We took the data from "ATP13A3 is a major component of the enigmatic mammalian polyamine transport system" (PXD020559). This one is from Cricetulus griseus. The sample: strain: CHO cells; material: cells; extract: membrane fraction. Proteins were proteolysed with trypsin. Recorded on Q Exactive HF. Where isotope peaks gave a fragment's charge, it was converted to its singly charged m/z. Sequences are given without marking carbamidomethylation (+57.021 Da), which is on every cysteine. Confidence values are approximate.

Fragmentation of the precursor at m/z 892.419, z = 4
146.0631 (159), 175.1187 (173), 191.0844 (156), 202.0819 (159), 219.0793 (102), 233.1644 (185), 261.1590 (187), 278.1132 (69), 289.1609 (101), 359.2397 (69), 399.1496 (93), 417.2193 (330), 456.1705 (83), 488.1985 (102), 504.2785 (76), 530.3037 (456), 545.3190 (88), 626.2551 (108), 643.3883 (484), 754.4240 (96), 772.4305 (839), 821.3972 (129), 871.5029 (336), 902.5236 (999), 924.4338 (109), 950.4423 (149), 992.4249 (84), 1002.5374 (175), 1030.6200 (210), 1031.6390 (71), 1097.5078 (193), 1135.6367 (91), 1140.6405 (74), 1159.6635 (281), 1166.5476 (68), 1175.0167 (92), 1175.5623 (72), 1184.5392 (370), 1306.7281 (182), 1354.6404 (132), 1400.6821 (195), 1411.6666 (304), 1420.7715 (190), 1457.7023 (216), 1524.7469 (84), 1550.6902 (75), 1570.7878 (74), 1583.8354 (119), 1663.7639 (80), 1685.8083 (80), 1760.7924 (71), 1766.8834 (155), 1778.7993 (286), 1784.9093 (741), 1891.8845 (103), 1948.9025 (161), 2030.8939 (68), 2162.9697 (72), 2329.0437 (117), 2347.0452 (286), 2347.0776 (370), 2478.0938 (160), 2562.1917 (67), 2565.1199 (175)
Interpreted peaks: y1 at 175.12; a2 at 191.08; b2 at 219.08; y2 at 289.16; int PEGD at 399.15; y3 at 417.22; int PSTSD at 488.20; y4 at 530.30; y5 at 643.39; y6-H2O at 754.42; y6 at 772.43; y7 at 871.50; y8 at 1002.54; y12 at 1400.68; y13 at 1457.70; y14 at 1570.79; y15 at 1685.81; y22 at 2562.19; b24 at 2565.12
Leading candidate: MSPSTSDVTVHLESCHLDLGPEGDMVELIQNR
Assignment confidence: 90%
Alternatives: none found
Explained intensity: 35%
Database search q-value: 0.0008